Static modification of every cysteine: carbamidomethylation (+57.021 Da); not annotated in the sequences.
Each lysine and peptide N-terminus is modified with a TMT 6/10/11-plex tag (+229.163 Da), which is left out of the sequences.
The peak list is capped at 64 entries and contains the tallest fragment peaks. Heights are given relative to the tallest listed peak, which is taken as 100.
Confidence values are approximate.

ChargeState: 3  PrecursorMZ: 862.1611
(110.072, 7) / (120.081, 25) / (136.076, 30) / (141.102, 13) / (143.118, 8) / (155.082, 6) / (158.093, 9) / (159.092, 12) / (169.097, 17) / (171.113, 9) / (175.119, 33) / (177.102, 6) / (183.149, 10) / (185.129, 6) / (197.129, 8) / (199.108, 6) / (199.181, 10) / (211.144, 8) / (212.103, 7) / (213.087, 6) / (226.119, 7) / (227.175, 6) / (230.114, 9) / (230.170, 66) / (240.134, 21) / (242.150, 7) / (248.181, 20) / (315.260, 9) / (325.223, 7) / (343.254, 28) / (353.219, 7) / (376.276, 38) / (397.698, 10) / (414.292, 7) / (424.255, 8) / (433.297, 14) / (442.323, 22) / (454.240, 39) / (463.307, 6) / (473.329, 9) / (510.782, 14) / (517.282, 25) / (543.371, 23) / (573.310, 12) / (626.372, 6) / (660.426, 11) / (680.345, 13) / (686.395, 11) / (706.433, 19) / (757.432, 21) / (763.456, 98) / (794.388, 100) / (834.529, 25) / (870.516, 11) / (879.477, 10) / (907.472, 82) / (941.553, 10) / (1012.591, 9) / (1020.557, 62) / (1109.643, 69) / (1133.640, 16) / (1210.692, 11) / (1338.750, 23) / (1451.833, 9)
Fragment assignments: 175.119 (y1 +R), 573.310 (y5), 686.395 (y6 +L), 757.432 (y7 +A), 870.516 (y8 +I), 941.553 (y9 +A), 1012.591 (y10 +A), 1109.643 (y11 +P), 1210.692 (y12 +T), 1338.750 (y14 +GA), 1451.833 (y15 +L), 517.282 (b3 +TAD), 680.345 (b4 +Y), 794.388 (b5 +N), 907.472 (b6 +L), 1020.557 (b7 +L), 1133.640 (b8 +I), 158.093 (y1-NH3), 879.477 (a6), 141.102 (int PA-CO), 143.118 (int LG-CO), 169.097 (int PA), 171.113 (int LG), 185.129 (int AI), 199.108 (int TP), 199.181 (int LL-CO), 212.103 (int GAT-H2O), 227.175 (int LL), 230.114 (int GAT), 240.134 (int PAA), 242.150 (int LGA), 353.219 (int PAAI), 424.255 (int PAAIA), 136.076 (imm Y), 230.170 (cleaved tag)
Peptide call: TADYNLLILGATPAAIALAQQAR, probability 0.99
PTMs: only the fixed ones
Chemical formula: C113[13C]4H195N30[15N]O34
Calculated monoisotopic mass: 2583.4587 Da
Precursor mass error: +1.1 ppm
Matched intensity: 61%
Bond coverage: 16 of 22
Source protein: Pyridine nucleotide-disulphide oxidoreductase dimerisation domain-containing protein (Synpcc7942_0895, Q31PU4)
Residues: 2-24
Observed mass: 2583.461 Da
Order not fixed by the main ion series: T1-D3, G10-A11, A19-A22

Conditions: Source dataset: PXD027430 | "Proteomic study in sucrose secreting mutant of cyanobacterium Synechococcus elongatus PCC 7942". The specimen is from Synechococcus elongatus PCC 7942 = FACHB-805. Proteomic analysis of a Synechococcus elongatus PCC 7942 strain engineered for inducible sucrose secretion, to see how sucrose export changes the proteome. Samples were TMT-labelled and pooled, so the single run holds several conditions mixed together. The enzyme used for digestion was trypsin. Spectrometer: Q Exactive HF.